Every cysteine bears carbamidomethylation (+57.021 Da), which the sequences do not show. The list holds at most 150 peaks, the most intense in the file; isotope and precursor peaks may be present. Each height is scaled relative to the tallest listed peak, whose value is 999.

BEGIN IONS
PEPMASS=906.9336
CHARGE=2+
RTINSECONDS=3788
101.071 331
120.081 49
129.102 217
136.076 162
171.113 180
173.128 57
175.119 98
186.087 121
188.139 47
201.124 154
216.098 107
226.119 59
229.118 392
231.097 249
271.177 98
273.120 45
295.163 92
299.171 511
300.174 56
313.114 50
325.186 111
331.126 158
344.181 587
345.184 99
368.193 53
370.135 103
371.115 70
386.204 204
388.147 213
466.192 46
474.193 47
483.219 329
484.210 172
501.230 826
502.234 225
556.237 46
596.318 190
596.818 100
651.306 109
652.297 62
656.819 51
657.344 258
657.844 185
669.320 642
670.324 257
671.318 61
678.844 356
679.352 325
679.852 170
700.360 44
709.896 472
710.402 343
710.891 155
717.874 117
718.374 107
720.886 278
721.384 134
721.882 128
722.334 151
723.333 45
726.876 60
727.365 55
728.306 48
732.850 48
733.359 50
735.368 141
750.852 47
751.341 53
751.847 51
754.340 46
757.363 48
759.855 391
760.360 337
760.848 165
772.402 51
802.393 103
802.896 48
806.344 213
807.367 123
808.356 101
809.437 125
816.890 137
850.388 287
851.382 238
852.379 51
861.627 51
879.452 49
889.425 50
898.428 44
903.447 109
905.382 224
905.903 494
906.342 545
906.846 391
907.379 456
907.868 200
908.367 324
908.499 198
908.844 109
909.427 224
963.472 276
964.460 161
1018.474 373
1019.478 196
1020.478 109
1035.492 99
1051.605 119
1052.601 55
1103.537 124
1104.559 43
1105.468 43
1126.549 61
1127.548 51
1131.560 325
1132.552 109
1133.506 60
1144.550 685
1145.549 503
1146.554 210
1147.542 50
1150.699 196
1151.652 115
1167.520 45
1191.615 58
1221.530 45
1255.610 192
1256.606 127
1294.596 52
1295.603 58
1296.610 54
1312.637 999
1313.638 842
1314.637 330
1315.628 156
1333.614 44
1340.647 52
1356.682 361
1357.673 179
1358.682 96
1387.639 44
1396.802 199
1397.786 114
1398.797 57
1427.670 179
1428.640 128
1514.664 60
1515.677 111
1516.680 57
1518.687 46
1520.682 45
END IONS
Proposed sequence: LGQSDPAPLQHQMDIY, probability 0.99
PTMs: none; Elemental formula: C79H121N21O26S; Precursor error: +0.8 ppm; Cleavages seen: 9 of 15; Protein match: Transketolase (TKT, P29401); Peptide ends: one end was not made by the enzyme
Identified fragments:
m/z 1312.64: y11+
m/z 1313.64: y11+ iso1
m/z 501.23: b5+
m/z 1144.55: y9+
m/z 669.32: b7+
m/z 299.17: b3+
m/z 1145.55: y9+ iso1
m/z 759.86: b14++
m/z 760.36: b14++ iso1
m/z 101.07: Q immonium
m/z 1314.64: y11+ iso2
m/z 483.22: b5-H2O+
m/z 850.39: y15++
m/z 670.32: b7+ iso1
m/z 502.23: b5+ iso1
m/z 388.15: int(GQSD)
m/z 806.34: y6+
m/z 1146.55: y9+ iso2
m/z 386.20: b4+
m/z 1255.61: b12-NH3+
m/z 171.11: b2+
m/z 1427.67: y12+
m/z 484.21: b5-NH3+
m/z 136.08: Y immonium
m/z 331.13: int(QSD)
m/z 1256.61: b12-NH3+ iso1
m/z 651.31: b7-H2O+
m/z 271.18: a3+
m/z 295.16: y2+
m/z 652.30: b7-NH3+
m/z 1126.55: b11-H2O+
m/z 1514.66: y13+
m/z 1295.60: y11-NH3+
m/z 300.17: b3+ iso1
m/z 1296.61: y11-NH3+ iso1
m/z 751.34: b14-NH3++
m/z 368.19: b4-H2O+
m/z 656.82: y11++
m/z 751.85: b14-NH3++ iso1
m/z 1127.55: b11-H2O+ iso1
m/z 313.11: int(QSD-H2O)
m/z 879.45: b9+
m/z 750.85: b14-H2O++
m/z 1518.69: b14+
m/z 273.12: int(GQS)
m/z 898.43: prec-NH3++

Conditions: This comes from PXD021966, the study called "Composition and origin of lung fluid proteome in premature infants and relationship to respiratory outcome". The sample was obtained from Homo sapiens. Conditions of this sample: material: tracheal aspirate; clinical group: intubated premature infant with lung injury. The protease here was trypsin. Recorded with HCD fragmentation (instrument: Q Exactive).